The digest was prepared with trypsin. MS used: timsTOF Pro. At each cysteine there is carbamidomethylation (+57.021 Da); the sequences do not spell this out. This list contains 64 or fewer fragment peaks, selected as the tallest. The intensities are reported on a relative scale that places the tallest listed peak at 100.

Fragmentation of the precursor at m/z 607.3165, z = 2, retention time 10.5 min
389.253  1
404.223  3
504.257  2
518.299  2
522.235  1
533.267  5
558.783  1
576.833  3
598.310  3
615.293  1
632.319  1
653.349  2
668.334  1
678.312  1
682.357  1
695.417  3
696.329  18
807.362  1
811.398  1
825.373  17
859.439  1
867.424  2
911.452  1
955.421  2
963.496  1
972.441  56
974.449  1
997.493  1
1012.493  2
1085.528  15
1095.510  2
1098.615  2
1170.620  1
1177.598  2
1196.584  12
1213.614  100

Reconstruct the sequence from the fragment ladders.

Since the precursor at m/z 607.3165 has charge 2+, its neutral mass is 1212.618 Da.

Reading the y ions from the C-terminus, with water plus a proton (19.018) as the start:
y(n) 404.223: +385.205 = a gap, not read here
y(n) 533.267: +129.044 = E
y(n) 696.329: +163.062 = Y
y(n) 825.373: +129.044 = E
y(n) 972.441: +147.068 = F
y(n) 1085.528: +113.087 = L/I
From the end of the y ladder to the whole peptide (MH+): 128.10 = K

The b-ion series, read from the N-terminus, with a start of 1.007 (one proton):
b(n) 389.253: +388.246 = a gap, not read here
b(n) 518.299: +129.046 = E
b(n) 911.452: +393.153 = a gap, not read here
From the last b ion up to MH+ less water: 284.16 = a gap that may be Q + R (this step gives no order)

The complement of y 404.223 lies 101.04 from b 911.452: T

Together the steps give KLFEYET{284.16}, with each open stretch written as its mass. L stands for leucine or isoleucine, which have the same mass.

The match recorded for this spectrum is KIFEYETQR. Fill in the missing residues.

QR accounts for the 284.16 gap (calc. 284.160).
Its calculated mass is 1212.614 Da, and the precursor gives 1212.618.

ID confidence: high, 99%
Interpreted peaks: parent = 1213.614; y7 = 972.441; y5 = 696.329; y6 = 825.373; y8 = 1085.528; y4 = 533.267; y3 = 404.223; parent-H2O++ = 598.310; y7-NH3 = 955.421; b4 = 518.299; b3 = 389.253; y6-H2O = 807.362; y5-H2O = 678.312; b7 = 911.452